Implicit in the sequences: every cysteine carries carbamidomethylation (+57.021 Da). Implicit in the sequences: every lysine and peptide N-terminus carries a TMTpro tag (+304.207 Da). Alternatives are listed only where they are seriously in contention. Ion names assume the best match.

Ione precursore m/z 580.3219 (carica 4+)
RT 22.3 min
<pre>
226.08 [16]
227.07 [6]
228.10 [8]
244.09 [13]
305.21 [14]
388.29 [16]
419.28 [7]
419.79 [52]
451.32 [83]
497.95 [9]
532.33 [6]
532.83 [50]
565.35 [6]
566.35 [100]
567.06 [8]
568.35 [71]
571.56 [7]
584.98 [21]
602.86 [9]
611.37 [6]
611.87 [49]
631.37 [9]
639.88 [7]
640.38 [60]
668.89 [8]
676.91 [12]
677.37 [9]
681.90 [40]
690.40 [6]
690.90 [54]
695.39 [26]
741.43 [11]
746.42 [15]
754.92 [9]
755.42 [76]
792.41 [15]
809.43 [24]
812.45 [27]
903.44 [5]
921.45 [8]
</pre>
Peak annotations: 451.32 y1 +K, 566.35 y2 +D, 695.39 y3 +E, 809.43 y4 +N, 419.79 b2^2 +TK, 532.83 b4^2 +PE, 568.35 b5^2 +A, 611.87 b6^2 +S, 640.38 b7^2 +G, 690.90 b8^2 +T, 755.42 b9^2 +E, 812.45 b10^2 +N, 677.37 y3-H2O, 792.41 y4-NH3, 921.45 y5-NH3, 602.86 b6-H2O^2, 631.37 b7-H2O^2, 681.90 b8-H2O^2, 746.42 b9-H2O^2, 226.08 int(EN-H2O), 244.09 int(EN), 305.21 tag ion
Interpretation: TKPEASGTENEDK
Confidence: 0.99
Runners-up: none close
Mods: only the fixed ones
Formula: C80[13C]21H167N19[15N]6O35
Theoretical neutral mass: 2317.2583 Da
Precursor error: +0.1 ppm
Intensity explained: 84%
Bond coverage: 10 of 12
Protein: Guanylate cyclase soluble subunit alpha-2 (Gucy1a2, F8VQK3)
Residues: 388-400
Taxon: Mus musculus

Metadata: The sample was sourced from Mus musculus. Sample conditions: extract: streptavidin-enriched biotinylated proteins; fraction: fraction 4. Proteins were subjected to digestion with trypsin. Note that fragmentation was by HCD.